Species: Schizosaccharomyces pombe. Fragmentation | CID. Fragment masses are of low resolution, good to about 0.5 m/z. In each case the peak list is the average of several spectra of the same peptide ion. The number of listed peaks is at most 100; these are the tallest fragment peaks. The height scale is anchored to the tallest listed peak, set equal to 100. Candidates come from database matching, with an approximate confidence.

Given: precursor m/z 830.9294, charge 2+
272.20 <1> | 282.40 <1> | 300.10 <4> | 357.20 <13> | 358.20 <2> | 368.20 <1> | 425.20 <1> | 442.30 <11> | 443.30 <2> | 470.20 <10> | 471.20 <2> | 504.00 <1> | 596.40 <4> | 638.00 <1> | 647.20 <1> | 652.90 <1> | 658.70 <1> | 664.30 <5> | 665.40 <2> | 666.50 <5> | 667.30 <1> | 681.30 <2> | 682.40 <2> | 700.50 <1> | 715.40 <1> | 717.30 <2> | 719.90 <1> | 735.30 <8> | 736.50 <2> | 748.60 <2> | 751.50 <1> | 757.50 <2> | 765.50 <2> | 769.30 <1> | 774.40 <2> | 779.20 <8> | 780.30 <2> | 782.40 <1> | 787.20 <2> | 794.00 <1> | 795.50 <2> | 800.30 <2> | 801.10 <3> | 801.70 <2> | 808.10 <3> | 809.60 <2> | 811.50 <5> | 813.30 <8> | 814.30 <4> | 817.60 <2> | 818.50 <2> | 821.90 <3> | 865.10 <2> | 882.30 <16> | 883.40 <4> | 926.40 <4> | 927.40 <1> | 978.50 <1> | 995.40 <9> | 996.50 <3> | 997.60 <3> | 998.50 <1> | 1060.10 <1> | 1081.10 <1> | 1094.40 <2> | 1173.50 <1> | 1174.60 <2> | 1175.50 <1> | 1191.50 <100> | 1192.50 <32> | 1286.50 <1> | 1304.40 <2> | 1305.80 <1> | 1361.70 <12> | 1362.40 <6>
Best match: LWGLPVIFAC[Carbamidomethyl]ENNK
How sure: 0.99
PTMs: carbamidomethylation on C10
Theoretical neutral mass: 1659.8443 Da
Matched intensity: 71%
Backbone bonds with an ion: 9 of 13
Organism: Schizosaccharomyces pombe
Stretches of unproven order: C10-K14
Labelled peaks:
y5 664.30
y6 735.30
y7 882.30
y8 995.40
y9 1094.40
y10 1191.50
y10++ 596.40
y12 1361.70
y13++ 774.40
b2 300.10
b3 357.20
b4 470.20
b6 666.50
b8 926.40
y10-NH3 1174.60
a4 442.30
precursor-H2O++ 821.90
b4 isotope 471.20
y5 isotope 665.40
y7 isotope 883.40
b8 isotope 927.40
y8 isotope 996.50
y10-NH3 isotope 1175.50
y10 isotope 1192.50